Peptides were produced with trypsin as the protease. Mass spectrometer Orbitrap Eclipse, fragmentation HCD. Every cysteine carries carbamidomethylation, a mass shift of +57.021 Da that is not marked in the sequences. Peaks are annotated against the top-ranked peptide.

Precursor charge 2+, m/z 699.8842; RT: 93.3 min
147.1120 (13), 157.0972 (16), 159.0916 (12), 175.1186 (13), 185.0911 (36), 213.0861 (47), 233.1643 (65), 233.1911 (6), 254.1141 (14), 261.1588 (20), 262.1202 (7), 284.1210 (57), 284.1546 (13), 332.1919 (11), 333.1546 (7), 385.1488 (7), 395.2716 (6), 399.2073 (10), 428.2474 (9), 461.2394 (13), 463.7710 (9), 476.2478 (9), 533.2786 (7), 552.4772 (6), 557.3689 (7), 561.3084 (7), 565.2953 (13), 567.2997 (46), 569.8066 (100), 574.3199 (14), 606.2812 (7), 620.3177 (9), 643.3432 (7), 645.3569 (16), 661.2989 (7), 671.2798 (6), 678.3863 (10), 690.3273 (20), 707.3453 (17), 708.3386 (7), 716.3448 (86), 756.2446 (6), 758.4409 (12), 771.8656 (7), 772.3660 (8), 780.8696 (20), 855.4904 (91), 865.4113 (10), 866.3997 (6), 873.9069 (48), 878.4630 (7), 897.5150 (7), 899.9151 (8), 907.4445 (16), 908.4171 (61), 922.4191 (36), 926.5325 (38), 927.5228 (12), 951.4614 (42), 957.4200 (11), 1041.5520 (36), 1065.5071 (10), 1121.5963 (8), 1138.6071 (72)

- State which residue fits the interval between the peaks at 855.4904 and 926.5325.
  Gap 71.0421: alanine (A), residue mass 71.0371.

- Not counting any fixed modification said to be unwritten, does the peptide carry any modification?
  No modification to report.

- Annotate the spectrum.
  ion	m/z
y(11)^2+	569.8066
y(8)	855.4904
b(11)	1138.6071
a(2)	233.1643
int. PDA	284.1210
y(9)	926.5325
y(10)	1041.5520
b(2)	261.1588
y(6)	645.3569
y(5)	574.3199
y(1)	147.1120
y(4)	461.2394
int. PDAPLA	565.2953
y(7)	758.4409
y(3)	332.1919
y(9)^2+	463.7710
y(8)^2+	428.2474
y(11)-NH3	1121.5963
y(12)^2+	643.3432

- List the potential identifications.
  1. LFPDAPLALEANK (prob. 0.99)

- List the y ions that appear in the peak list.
  y1, y3, y4, y5, y6, y7, y8, y9, y10, y11 and y12.

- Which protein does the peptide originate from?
  Interleukin enhancer-binding factor 3 isoform X1 (Ilf3, A0A9J7FV24), residues 610 to 622; number of other genes with the same peptide: 1.

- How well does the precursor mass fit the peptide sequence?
  The expected m/z is 699.8850, making the error -1.2 ppm.